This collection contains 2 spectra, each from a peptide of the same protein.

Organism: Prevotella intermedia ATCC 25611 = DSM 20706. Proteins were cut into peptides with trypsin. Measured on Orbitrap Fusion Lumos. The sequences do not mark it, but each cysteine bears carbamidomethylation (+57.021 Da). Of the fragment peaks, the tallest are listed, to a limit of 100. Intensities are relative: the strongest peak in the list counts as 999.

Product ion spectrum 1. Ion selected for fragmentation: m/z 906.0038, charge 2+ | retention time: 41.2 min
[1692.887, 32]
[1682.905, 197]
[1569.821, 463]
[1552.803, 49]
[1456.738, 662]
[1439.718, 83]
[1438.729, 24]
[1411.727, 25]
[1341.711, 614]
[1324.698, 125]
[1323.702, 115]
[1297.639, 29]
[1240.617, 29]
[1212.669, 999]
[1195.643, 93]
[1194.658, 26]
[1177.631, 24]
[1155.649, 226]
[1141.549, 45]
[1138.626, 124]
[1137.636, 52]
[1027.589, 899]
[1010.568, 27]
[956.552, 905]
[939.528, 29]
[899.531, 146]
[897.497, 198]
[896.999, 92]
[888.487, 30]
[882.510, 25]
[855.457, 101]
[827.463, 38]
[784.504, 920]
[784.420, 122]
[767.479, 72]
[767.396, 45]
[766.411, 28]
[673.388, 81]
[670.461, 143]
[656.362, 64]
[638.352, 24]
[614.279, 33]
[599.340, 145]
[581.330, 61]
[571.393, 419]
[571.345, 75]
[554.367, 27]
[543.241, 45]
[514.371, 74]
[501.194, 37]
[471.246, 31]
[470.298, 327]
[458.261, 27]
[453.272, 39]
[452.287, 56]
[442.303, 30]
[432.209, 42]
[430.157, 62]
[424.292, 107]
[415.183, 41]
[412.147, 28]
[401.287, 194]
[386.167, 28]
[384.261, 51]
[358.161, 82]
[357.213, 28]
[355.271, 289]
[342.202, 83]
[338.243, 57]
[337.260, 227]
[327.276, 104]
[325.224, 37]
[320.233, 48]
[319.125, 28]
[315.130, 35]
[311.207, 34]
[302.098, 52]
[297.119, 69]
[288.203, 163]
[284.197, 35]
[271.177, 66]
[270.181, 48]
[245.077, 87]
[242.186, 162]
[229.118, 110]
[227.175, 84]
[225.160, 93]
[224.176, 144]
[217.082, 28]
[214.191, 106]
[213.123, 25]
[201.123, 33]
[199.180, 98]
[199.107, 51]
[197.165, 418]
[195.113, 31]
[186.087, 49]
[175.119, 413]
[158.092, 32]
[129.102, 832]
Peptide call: KLLDEGQAGDNVGLLLR [confident]
Ion assignments: 158.09 is y1-NH3 | 175.12 is y1 | 186.09 is GQ internal | 199.18 is LL-CO internal | 201.12 is LD-CO internal | 214.19 is a2 | 217.08 is DE-CO internal | 224.18 is b2-H2O | 225.16 is b2-NH3 | 227.18 is LL internal | 229.12 is LD internal | 242.19 is b2 | 245.08 is DE internal | 270.18 is VGL internal | 271.18 is y2-NH3 | 284.20 is GLL internal | 288.20 is y2 | 297.12 is EGQ-H2O internal | 302.10 is DEG internal | 315.13 is EGQ internal | 327.28 is a3 | 337.26 is b3-H2O | 338.24 is b3-NH3 | 342.20 is LLD internal | 355.27 is b3 | 358.16 is LDE internal | 384.26 is y3-NH3 | 386.17 is EGQA internal | 401.29 is y3 | 415.18 is LDEG internal | 430.16 is DEGQ internal | 442.30 is a4 | 452.29 is b4-H2O | 453.27 is b4-NH3 | 470.30 is b4 | 471.25 is LLDE internal | 514.37 is y4 | 554.37 is y5-NH3 | 571.35 is a5 | 571.39 is y5 | 581.33 is b5-H2O | 599.34 is b5 | 638.35 is b6-H2O | 656.36 is b6 | 670.46 is y6 | 766.41 is b7-H2O | 767.40 is b7-NH3 | 767.48 is y7-NH3 | 784.42 is b7 | 784.50 is y7 | 827.46 is a8 | 855.46 is b8 | 882.51 is y8-NH3 | 897.00 is prec-H2O²⁺ | 897.50 is prec-NH3²⁺ | 899.53 is y8 | 939.53 is y9-NH3 | 956.55 is y9 | 1010.57 is y10-NH3 | 1027.59 is y10 | 1137.64 is y11-H2O | 1138.63 is y11-NH3 | 1141.55 is b11 | 1155.65 is y11 | 1194.66 is y12-H2O | 1195.64 is y12-NH3 | 1212.67 is y12 | 1240.62 is b12 | 1297.64 is b13 | 1323.70 is y13-H2O | 1324.70 is y13-H2O 13C | 1341.71 is y13 | 1438.73 is y14-H2O | 1439.72 is y14-NH3 | 1456.74 is y14 | 1552.80 is y15-NH3 | 1569.82 is y15 | 1682.91 is y16

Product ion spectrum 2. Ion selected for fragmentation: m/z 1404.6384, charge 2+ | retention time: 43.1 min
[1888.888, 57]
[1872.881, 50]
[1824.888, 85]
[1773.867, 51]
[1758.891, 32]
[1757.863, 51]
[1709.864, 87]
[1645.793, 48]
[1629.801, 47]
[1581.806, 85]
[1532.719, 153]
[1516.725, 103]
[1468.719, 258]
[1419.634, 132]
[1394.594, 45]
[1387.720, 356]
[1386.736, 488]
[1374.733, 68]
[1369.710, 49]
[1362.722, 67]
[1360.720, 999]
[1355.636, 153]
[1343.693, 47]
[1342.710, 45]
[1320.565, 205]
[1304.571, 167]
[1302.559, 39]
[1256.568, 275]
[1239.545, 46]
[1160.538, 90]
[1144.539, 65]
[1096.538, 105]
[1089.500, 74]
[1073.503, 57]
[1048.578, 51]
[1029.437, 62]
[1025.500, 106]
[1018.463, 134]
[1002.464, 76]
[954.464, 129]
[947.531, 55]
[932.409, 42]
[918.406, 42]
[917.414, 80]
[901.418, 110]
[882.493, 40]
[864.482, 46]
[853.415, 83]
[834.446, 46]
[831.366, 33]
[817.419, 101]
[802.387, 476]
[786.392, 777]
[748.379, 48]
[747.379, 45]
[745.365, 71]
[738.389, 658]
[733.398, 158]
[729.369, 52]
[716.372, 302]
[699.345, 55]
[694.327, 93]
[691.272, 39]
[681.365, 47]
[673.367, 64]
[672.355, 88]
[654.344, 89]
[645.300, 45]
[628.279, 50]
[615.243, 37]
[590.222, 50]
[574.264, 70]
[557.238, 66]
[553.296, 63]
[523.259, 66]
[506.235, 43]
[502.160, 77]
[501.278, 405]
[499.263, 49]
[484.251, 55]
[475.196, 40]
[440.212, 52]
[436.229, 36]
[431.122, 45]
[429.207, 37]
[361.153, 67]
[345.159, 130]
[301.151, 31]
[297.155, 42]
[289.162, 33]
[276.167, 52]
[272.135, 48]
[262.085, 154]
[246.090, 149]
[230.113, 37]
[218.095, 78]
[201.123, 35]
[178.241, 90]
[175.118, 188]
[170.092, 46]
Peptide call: NMVTGAAQM[+15.9949]DGAILVCAATDGPM[+15.9949]PQTR [confident]
Ion assignments: 175.12 is y1 | 218.10 is a2 | 230.11 is TGA internal | 246.09 is b2 | 276.17 is y2 | 301.15 is TGAA internal | 345.16 is b3 | 484.25 is y4-NH3 | 501.28 is y4 | 557.24 is b6-NH3 | 574.26 is b6 | 628.28 is b7-NH3 | 645.30 is b7 | 681.37 is y6-CH4SO | 738.39 is y7-CH4SO | 745.37 is y6 | 802.39 is y7 | 853.42 is y8-CH4SO | 917.41 is y8 | 954.46 is y9-CH4SO | 1018.46 is y9 | 1025.50 is y10-CH4SO | 1089.50 is y10 | 1096.54 is y11-CH4SO | 1160.54 is y11 | 1256.57 is y12-CH4SO | 1302.56 is y12-H2O | 1320.57 is y12 | 1355.64 is y13-CH4SO | 1419.63 is y13 | 1468.72 is y14-CH4SO | 1532.72 is y14 | 1581.81 is y15-CH4SO | 1645.79 is y15 | 1709.86 is y17-CH4SO | 1773.87 is y17 | 1824.89 is y18-CH4SO | 1888.89 is y18

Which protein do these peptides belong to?
Elongation factor Tu (tuf, A0A2G9IHV0).

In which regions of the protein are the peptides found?
NMVTGAAQMDGAILVCAATDGPMPQTR (93-119), KLLDEGQAGDNVGLLLR (265-281).

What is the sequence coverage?
Of 396 residues, they cover 44 (11%).